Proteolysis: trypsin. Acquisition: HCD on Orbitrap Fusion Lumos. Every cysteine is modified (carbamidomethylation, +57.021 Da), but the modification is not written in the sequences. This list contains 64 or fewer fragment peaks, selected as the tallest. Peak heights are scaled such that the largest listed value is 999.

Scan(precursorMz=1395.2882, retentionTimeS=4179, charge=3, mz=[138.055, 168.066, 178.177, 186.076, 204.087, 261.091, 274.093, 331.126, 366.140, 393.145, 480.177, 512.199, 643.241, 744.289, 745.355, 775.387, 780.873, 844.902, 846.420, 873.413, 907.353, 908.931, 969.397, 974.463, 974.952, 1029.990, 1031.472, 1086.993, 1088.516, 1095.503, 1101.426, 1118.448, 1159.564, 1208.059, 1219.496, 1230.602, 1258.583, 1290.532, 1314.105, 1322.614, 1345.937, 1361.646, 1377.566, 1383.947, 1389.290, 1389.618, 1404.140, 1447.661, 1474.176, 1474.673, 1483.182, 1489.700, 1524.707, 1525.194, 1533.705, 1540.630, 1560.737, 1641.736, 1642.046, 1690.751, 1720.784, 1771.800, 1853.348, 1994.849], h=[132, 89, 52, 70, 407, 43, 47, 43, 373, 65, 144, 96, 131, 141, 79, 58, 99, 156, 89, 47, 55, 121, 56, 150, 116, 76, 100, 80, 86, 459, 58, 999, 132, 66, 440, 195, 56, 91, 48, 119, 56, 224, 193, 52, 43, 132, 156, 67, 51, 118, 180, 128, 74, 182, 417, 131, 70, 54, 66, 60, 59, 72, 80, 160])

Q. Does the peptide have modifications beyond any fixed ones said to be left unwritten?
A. No modifications to list.

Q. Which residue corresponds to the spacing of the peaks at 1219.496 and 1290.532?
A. Observed difference: 71.036. Matching residue: alanine (A). Residue mass: 71.037.

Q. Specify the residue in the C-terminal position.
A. It is methionine (M).

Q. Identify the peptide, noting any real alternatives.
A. {"NPHVQQAAQNAAMGAAQGAMNQPQTQYSATPNYTYSNEM": "firm"}

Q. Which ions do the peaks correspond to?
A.
393.145 → y3
480.177 → y4
643.241 → y5
744.289 → y6
907.353 → y7
1118.448 → y9
1219.496 → y10
1290.532 → y11
1377.566 → y12
1540.630 → y13
1994.849 → y17
775.387 → b7
846.420 → b8
1088.516 → b10
1159.564 → b11
1230.602 → b12
1361.646 → b13
1489.700 → b15
745.355 → b15^2+
1560.737 → b16
780.873 → b16^2+
844.902 → b17^2+
873.413 → b18^2+
908.931 → b19^2+
1031.472 → b21^2+
1095.503 → b22^2+
1208.059 → b24^2+
1258.583 → b25^2+
1322.614 → b26^2+
1404.140 → b27^2+
1447.661 → b28^2+
1483.182 → b29^2+
1533.705 → b30^2+
1720.784 → b33^2+
261.091 → y2-H2O
1101.426 → y9-NH3
1086.993 → b22-NH3^2+
1314.105 → b26-NH3^2+
1474.176 → b29-H2O^2+
1474.673 → b29-NH3^2+
1524.707 → b30-H2O^2+
1525.194 → b30-NH3^2+
1389.290 → prec-H2O^3+
1389.618 → prec-NH3^3+
331.126 → int. SNE